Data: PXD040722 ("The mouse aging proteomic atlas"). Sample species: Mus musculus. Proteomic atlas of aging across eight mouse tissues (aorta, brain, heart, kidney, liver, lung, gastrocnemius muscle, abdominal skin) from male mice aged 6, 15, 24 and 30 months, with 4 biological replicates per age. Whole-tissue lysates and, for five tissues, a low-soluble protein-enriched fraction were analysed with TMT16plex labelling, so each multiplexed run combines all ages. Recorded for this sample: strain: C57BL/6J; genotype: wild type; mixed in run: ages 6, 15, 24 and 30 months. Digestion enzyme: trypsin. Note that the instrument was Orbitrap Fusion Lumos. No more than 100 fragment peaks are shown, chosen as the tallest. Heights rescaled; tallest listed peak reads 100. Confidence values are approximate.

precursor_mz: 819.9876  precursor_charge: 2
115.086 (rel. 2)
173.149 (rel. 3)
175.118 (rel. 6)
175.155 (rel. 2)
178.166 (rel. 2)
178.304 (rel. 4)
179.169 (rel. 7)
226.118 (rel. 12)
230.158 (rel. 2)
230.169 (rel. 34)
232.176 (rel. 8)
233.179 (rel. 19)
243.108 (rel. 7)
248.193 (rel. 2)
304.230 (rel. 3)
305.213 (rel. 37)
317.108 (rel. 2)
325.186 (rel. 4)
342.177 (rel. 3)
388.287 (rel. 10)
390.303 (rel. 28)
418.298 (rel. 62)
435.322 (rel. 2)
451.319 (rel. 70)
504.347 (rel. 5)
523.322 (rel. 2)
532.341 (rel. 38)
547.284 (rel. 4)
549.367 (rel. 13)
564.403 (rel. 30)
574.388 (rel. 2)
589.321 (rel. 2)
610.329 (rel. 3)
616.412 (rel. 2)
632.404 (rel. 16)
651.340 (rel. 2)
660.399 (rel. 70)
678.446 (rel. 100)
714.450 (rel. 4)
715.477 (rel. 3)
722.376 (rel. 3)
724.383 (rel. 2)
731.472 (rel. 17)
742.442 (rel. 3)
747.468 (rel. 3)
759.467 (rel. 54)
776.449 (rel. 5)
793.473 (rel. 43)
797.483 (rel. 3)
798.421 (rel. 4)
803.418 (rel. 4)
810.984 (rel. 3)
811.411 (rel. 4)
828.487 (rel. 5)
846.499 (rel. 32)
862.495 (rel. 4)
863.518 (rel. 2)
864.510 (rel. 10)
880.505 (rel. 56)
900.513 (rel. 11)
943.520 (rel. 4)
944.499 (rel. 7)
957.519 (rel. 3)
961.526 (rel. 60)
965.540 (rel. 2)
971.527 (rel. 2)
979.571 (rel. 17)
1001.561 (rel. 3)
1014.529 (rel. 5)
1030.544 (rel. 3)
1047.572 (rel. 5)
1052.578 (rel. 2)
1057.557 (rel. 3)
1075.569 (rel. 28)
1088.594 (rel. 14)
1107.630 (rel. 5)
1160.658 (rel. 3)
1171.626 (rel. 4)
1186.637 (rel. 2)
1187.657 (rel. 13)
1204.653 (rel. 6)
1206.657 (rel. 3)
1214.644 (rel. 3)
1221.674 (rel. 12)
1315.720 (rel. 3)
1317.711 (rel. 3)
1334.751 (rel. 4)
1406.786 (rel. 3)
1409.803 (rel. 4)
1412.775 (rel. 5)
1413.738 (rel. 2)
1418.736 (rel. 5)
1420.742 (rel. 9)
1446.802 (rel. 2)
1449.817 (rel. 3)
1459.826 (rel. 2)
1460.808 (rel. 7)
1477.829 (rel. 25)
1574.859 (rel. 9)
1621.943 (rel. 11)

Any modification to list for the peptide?
Yes; a TMTpro tag on the N-terminus, deamidation on N6 and a TMTpro tag on K9.

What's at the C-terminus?
Lysine, symbol K.

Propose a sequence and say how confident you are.
[TMTpro]-LNQVSN[Deamidated]NIK[TMTpro] [0.99]

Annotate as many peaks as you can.
243.11	int(NQ)
305.21	whole tag
317.11	int(SN[Deamidated]N)
342.18	int(NQV)
390.30	a1
418.30	b1
451.32	y1
504.35	a2
532.34	b2
564.40	y2
632.40	a3
660.40	b3
678.45	y3
731.47	a4
742.44	b4-NH3
759.47	b4
776.45	y4-NH3
793.47	y4
810.98	parent-H2O++
828.49	b5-H2O
846.50	b5
862.50	y5-H2O
880.51	y5
943.52	b6-H2O
944.50	b6-NH3
961.53	b6
979.57	y6
1047.57	a7
1057.56	b7-H2O
1075.57	b7
1107.63	y7
1171.63	b8-NH3
1204.65	y8-NH3
1221.67	y8

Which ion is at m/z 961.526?
The identity of the m/z 961.526 peak is b6: the first 6 residues (LNQVSN), charge 1+.